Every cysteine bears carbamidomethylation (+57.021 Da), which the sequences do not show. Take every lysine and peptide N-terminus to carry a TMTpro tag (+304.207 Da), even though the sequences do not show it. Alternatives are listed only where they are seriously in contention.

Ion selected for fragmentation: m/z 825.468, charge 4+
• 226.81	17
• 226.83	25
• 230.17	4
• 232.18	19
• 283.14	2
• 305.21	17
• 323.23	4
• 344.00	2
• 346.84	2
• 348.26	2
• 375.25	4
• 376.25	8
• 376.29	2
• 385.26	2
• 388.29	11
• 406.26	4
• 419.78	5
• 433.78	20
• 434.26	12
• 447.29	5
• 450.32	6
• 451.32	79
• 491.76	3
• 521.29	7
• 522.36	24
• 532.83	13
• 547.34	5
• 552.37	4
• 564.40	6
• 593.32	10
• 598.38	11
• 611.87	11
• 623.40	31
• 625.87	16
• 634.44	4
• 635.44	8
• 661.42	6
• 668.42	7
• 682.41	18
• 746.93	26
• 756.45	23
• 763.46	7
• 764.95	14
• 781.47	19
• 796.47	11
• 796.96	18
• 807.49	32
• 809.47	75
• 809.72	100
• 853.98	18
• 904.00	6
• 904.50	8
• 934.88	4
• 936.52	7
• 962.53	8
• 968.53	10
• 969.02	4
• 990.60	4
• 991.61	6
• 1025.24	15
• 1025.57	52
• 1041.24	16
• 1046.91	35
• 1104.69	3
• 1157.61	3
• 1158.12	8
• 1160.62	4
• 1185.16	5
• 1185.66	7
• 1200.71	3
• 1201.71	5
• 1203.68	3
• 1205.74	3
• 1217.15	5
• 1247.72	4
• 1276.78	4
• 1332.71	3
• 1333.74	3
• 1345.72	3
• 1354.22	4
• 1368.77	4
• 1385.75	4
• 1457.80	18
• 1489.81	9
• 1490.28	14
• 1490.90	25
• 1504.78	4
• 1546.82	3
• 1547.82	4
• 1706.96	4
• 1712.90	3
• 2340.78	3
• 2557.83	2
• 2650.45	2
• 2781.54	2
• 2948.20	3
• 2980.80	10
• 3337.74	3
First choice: EKPTWLEVDAGKM(+15.99)EGTFK
Conf.: 99%
Formula: C125[13C]28H244N26[15N]8O42S
Calculated mass: 3297.8425 Da
Intensity explained: 45%
Bond coverage: 11 of 17
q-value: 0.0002
Peak identities: 305.21 [intact tag] | 406.26 [a1] | 433.78 [b2^2+] | 434.26 [b1] | 451.32 [y1] | 532.83 [b4^2+] | 598.38 [y2] | 625.87 [b5^2+] | 682.41 [b6^2+] | 746.93 [b7^2+] | 756.45 [y4] | 764.95 [y9-CH4SO^2+] | 796.47 [b8^2+] | 796.96 [y9^2+] | 809.47 [precursor-CH4SO^4+] | 809.72 [precursor-CH4SO^4+ M+1] | 853.98 [b9^2+] | 904.00 [y11^2+] | 904.50 [y11^2+ M+1] | 968.53 [y6-CH4SO] | 1185.16 [y16-CH4SO^2+] | 1185.66 [y16-CH4SO^2+ M+1] | 1217.15 [y16^2+] | 1706.96 [b9]

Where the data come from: Proteins were cut into peptides with trypsin. Source instrument: Orbitrap Fusion Lumos.